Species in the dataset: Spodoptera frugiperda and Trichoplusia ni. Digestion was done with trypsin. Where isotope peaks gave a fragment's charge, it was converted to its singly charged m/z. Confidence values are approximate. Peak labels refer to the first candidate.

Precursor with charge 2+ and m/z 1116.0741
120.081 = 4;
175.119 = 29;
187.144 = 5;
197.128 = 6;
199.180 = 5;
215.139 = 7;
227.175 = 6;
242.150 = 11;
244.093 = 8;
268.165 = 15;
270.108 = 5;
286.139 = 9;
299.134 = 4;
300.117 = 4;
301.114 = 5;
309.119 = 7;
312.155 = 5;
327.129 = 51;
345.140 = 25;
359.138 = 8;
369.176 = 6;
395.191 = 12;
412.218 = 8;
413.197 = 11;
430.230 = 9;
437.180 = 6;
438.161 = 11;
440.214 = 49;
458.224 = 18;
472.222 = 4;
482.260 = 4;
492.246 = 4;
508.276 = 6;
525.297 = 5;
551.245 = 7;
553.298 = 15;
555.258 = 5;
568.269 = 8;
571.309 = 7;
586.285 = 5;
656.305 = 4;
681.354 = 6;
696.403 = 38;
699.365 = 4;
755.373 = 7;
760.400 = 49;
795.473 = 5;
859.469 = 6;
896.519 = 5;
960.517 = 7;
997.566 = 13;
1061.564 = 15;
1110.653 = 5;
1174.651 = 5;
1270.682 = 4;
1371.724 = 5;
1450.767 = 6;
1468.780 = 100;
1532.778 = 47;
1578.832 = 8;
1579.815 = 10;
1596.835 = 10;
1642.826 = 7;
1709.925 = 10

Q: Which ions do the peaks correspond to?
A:
y1+: 175.119
int(TI-CO): 187.144
int(VP): 197.128
int(IL-CO): 199.180
int(TI): 215.139
int(IL): 227.175
int(LQ): 242.150
b3+: 244.093
b4-H2O+: 327.129
b4+: 345.140
int(PTC[+57.0215]): 359.138
a5+: 430.230
y3+: 437.180
b5-H2O+: 440.214
b5+: 458.224
int(PTC[+57.0215]I): 472.222
b6-H2O+: 553.298
b6+: 571.309
b7-H2O+: 681.354
y6-CH4SO+: 696.403
b7+: 699.365
y6+: 760.400
y7-CH4SO+: 795.473
y7+: 859.469
y8-CH4SO+: 896.519
y8+: 960.517
y9-CH4SO+: 997.566
y9+: 1061.564
y10-CH4SO+: 1110.653
y10+: 1174.651
y11-CH4SO+: 1270.682
y12-CH4SO+: 1371.724
y13-CH4SO+: 1468.780
y13+: 1532.778
y14-CH4SO+: 1596.835
y14-H2O+: 1642.826
y15-CH4SO+: 1709.925

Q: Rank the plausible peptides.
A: GDATILQPTC[+57.0215]ITTVPLIM[+15.9949]DR (firm)

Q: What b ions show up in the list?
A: b3, b4, b5, b6 and b7.